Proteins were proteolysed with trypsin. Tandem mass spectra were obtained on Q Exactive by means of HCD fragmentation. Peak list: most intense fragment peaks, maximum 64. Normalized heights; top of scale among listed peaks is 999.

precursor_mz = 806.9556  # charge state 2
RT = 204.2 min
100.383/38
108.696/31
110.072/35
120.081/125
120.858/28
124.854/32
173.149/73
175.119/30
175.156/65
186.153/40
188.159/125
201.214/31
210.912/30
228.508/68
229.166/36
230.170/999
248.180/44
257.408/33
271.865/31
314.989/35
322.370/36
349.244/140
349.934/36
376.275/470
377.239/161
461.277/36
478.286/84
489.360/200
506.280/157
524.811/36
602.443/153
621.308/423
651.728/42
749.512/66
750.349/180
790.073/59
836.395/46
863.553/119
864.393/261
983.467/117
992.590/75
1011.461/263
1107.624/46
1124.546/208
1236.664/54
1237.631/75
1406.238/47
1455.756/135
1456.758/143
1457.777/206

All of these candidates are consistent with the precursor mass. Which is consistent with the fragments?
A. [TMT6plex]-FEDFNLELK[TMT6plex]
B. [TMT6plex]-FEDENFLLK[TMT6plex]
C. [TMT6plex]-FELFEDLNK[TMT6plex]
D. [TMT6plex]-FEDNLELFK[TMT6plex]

B, that is, [TMT6plex]-FEDENFLLK[TMT6plex].

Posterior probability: 99%
Peak identities:
  230.170 intact tag
  376.275 y1+
  621.308 b3+
  1011.461 b6+
  864.393 b5+
  1124.546 b7+
  489.360 y2+
  750.349 b4+
  377.239 b1+
  506.280 b2+
  602.443 y3+
  349.244 a1+
  120.081 immonium F
  863.553 y5+
  983.467 a6+
  478.286 a2+
  1237.631 b8+
  992.590 y6+
  749.512 y4+
  1236.664 y8+
  836.395 a5+
  1107.624 y7+